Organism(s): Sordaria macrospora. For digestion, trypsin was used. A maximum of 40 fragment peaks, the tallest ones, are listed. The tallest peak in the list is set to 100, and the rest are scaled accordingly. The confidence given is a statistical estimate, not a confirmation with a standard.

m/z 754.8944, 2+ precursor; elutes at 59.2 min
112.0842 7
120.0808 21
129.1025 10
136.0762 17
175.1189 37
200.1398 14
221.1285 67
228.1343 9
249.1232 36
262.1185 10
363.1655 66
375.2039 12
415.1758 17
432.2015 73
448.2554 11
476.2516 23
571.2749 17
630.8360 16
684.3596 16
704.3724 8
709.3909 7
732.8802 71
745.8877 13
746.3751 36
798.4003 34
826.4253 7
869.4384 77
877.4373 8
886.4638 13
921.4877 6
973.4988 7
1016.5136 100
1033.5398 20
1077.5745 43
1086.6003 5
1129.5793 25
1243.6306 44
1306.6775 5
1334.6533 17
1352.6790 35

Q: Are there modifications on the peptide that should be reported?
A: Yes, it bears carbamidomethylation on C11.

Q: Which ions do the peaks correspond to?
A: y(8)-NH3 at 1016.5136 | y(7)-NH3 at 869.4384 | y(3) at 432.2015 | a(2) at 221.1285 | b(3) at 363.1655 | y(10)-NH3 at 1243.6306 | b(9) at 1077.5745 | y(1) at 175.1189 | prec-NH3++ at 746.3751 | b(2) at 249.1232 | y(6)-NH3 at 798.4003 | y(9)-NH3 at 1129.5793 | b(4) at 476.2516 | F immonium at 120.0808 | y(8) at 1033.5398 | y(3)-NH3 at 415.1758 | b(11) at 1334.6533 | y(4)-NH3 at 571.2749 | y(10)++ at 630.8360 | y(5)-NH3 at 684.3596 | int NL-CO at 200.1398 | y(7) at 886.4638 | prec-H2O++ at 745.8877 | int FNL at 375.2039 | a(4) at 448.2554 | int FN at 262.1185 | int NL at 228.1343 | y(11)++ at 704.3724 | b(8) at 921.4877 | a(11) at 1306.6775

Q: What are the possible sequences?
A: TFNLFANLRPC(+57.02)R
Confidence: 0.99

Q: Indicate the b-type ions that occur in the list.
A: b2, b3, b4, b8, b9 and b11.

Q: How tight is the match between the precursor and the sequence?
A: The m/z should be 754.8932 in theory, so the error is +1.6 ppm.